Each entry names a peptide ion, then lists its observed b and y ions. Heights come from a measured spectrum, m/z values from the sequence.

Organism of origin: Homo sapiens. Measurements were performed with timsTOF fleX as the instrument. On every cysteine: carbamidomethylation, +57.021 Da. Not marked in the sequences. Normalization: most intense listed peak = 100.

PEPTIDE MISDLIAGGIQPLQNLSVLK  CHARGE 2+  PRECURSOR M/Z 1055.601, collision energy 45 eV
673.359	13.5 <b6>;
801.417	11.2 <b8>;
858.439	5.9 <b9>;
914.567	25.9 <y8>;
971.523	100.0 <b10>;
1011.620	89.4 <y9>;
1099.582	53.5 <b11>;
1139.678	18.2 <y10>;
1309.784	46.5 <y12>;
1437.842	22.4 <y14>

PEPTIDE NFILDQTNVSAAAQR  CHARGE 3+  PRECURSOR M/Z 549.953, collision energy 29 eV
767.405	25.0 <y14^2>;
816.432	100.0 <y8>;
832.420	95.0 <b7>;
917.480	25.0 <y9>;
946.463	27.5 <b8>;
1045.531	92.5 <b9>

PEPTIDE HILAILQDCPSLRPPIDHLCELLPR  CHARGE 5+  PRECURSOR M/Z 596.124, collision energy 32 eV
900.497	26.9 <y7>;
908.499	73.1 <y15^2>;
957.025	98.1 <y16^2>;
1095.596	55.8 <b19^2>;
1152.583	100.0 <y9>

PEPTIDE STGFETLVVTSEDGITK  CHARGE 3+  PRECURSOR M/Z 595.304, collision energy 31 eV
736.351	18.2 <b7>;
850.415	100.0 <y8>;
934.488	45.5 <b9>;
949.484	70.9 <y9>;
1048.552	74.6 <y10>

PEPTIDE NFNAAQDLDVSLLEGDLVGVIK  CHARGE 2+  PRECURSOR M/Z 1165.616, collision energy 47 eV
874.405	100.0 <b8>;
929.530	18.9 <y9>;
989.432	92.4 <b9>;
1042.614	86.8 <y10>;
1088.501	69.8 <b10>;
1155.698	54.7 <y11>;
1242.730	69.8 <y12>

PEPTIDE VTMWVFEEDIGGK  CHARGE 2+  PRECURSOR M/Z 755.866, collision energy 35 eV
893.423	2.3 <b7>;
894.420	30.5 <y8>;
993.489	100.0 <y9>;
1022.465	1.6 <b8>;
1137.492	4.0 <b9>;
1179.568	3.0 <y10>;
1310.609	1.4 <y11>

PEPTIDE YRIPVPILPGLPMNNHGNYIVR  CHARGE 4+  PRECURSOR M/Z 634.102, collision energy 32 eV
657.822	77.1 <y11^2>;
791.401	44.3 <y14^2>;
838.471	75.4 <b15^2>;
839.514	45.9 <b7>;
847.943	98.3 <y15^2>;
952.598	34.4 <b8>;
953.012	100.0 <y17^2>;
972.501	93.5 <y8>;
1086.544	54.1 <y9>;
1106.672	34.4 <b10>

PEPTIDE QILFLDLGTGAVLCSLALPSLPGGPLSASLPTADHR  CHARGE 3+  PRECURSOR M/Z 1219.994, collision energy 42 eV
599.290	97.0 <y5>;
843.497	37.9 <b7>;
886.968	40.9 <y18^2>;
900.519	77.3 <b8>;
943.510	87.9 <y19^2>;
967.496	56.1 <y9>;
1001.567	65.1 <b9>;
1058.588	68.2 <b10>;
1228.694	100.0 <b12>

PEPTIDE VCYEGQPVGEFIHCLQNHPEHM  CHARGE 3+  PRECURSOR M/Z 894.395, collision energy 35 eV
583.247	30.7 <y9^2>;
650.271	36.8 <y5>;
834.345	61.3 <b7>;
874.885	31.3 <y14^2>;
892.373	32.5 <y7>;
895.405	100.0 <b15^2>;
933.413	23.3 <b8>;
972.946	57.0 <y16^2>;
990.435	6.1 <b9>;
1036.975	32.5 <y17^2>;
1065.486	6.8 <y18^2>;
1130.007	30.7 <y19^2>

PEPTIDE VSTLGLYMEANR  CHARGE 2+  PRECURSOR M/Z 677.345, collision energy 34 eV
896.429	50.0 <y7>;
953.451	100.0 <y8>;
994.491	66.2 <b9>;
1066.535	33.8 <y9>;
1167.583	36.5 <y10>

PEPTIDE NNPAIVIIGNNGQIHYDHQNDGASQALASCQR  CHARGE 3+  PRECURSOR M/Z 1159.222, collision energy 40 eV
609.336	49.3 <b6>;
753.342	57.5 <y14^2>;
933.457	34.3 <y8>;
1006.568	17.8 <b10>;
1029.446	100.0 <y18^2>

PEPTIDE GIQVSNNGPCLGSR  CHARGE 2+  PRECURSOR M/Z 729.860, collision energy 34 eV
860.404	24.1 <y8>;
867.432	5.4 <b9>;
974.447	56.4 <y9>;
1027.463	21.3 <b10>;
1061.479	100.0 <y10>;
1140.547	10.1 <b11>;
1160.548	15.9 <y11>;
1197.568	10.1 <b12>;
1288.606	13.8 <y12>

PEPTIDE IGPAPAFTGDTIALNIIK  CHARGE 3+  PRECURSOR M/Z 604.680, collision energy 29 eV
654.361	46.3 <b7>;
812.430	70.2 <b9>;
927.457	100.0 <b10>;
1000.604	26.9 <y9>;
1028.505	65.7 <b11>;
1057.625	16.4 <y10>